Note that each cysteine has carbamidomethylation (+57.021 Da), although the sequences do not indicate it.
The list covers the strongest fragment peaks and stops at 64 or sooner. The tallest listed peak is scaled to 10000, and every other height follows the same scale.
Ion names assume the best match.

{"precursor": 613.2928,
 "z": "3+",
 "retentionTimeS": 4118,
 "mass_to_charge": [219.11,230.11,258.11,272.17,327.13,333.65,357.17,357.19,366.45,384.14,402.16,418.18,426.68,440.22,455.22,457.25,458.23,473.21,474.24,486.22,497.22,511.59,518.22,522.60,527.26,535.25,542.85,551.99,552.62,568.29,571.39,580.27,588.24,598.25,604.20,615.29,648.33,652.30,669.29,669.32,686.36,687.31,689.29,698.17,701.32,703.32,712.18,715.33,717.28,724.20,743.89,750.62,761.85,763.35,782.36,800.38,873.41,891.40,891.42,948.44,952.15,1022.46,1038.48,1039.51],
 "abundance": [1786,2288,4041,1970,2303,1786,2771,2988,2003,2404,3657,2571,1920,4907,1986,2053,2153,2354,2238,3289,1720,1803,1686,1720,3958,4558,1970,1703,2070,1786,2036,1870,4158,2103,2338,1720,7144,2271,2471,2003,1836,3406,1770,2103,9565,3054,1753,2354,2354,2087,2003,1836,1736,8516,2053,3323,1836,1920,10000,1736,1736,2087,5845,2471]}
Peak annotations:
ion	m/z
y4	535.25
y5	648.33
y6	763.35
y7	891.42
y8	1038.48
b3	357.19
b4	458.23
b6	701.32
b7	800.38
y4-NH3	518.22
y7-H2O	873.41
b4-H2O	440.22
b5-H2O	568.29
b7-H2O	782.36
a2	272.17
int(QDI)	357.17
int(GTQD)	402.16
int(WGTQ)	473.21
Best hit: LWGTQDVFQDIQEMK - 0.99
PTMs: none
Molecular formula: C82H124N20O26S
Matched intensity: 43%
Measured neutral mass: 1836.857 Da
Peptide ends: one end was not made by the enzyme
Order not fixed by the main ion series: L1-G3, Q5-D6, Q12-K15

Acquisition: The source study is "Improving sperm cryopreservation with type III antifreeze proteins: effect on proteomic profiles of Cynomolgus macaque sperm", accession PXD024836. Experimental condition: organism: Macaca fascicularis; material: sperm. Proteolytic enzyme: trypsin. Data were collected on timsTOF Pro.